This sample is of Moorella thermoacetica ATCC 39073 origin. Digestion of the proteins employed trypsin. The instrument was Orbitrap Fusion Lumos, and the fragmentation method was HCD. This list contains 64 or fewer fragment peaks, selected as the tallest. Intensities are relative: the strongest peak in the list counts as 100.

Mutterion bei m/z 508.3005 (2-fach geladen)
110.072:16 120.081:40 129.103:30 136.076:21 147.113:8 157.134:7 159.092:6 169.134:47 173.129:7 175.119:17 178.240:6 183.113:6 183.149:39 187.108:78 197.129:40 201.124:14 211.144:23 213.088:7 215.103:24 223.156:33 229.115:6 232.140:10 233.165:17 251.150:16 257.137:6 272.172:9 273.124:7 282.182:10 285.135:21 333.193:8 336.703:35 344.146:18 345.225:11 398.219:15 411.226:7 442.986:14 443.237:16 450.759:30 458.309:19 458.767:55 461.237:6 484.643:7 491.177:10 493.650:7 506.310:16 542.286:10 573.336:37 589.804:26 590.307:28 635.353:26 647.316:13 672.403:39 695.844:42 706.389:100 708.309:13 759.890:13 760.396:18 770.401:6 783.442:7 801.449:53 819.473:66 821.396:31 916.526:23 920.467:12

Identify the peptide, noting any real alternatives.
VPLAEFIAR [high]

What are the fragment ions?
  175.119 y1+
  506.310 y4+
  635.353 y5+
  706.389 y6+
  819.473 y7+
  916.526 y8+
  458.767 y8++
  197.129 b2+
  169.134 a2+
  282.182 int. PLA
  411.226 int. PLAE
  461.237 int. LAEF
  120.081 imm F